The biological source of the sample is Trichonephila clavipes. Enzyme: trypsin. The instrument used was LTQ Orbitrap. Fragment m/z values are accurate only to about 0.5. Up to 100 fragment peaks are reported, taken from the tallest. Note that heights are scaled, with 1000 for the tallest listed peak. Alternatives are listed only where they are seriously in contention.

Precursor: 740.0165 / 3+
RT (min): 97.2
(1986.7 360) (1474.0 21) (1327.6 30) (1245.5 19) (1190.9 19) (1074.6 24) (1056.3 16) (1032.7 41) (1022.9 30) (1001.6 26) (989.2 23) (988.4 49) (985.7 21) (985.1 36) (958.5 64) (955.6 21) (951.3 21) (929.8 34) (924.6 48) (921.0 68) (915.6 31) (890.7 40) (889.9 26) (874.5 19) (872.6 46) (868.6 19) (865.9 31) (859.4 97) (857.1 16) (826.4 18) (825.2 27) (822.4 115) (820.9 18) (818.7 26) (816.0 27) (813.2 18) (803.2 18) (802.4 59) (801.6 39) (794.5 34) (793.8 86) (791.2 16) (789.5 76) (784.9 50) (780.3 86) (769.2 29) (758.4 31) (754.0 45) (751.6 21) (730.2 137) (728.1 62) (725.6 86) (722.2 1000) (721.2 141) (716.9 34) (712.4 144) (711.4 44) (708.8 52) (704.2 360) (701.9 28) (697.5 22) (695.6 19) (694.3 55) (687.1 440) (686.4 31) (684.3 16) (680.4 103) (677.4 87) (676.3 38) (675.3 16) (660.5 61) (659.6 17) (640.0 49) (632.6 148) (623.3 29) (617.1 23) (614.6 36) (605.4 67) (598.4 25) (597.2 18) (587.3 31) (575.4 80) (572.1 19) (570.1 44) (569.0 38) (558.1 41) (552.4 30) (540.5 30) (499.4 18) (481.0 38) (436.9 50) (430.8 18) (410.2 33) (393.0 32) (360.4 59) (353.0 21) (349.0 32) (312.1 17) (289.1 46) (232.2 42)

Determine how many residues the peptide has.
Peptide length = 28 residues.

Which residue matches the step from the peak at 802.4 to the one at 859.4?
The step is 57.0; glycine (G) has residue mass 57.0 and matches it.

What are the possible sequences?
GGQGAGAAAAGGAGQGGYGGLGSQGAGR (confident)

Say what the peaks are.
232.2 y2
360.4 y4
499.4 b7
540.5 y12²⁺
552.4 b8-H2O
569.0 y13²⁺
575.4 y6
623.3 b9-H2O
632.6 y7 or y14²⁺
680.4 b18²⁺
712.4 b10
725.6 y17²⁺
754.0 y18²⁺
780.3 y19-H2O²⁺
789.5 y19²⁺
793.8 b21²⁺
802.4 y9
822.4 b22²⁺
825.2 y20²⁺
859.4 y10
924.6 y23²⁺
958.5 b25²⁺
985.1 b26-H2O²⁺
1986.7 b26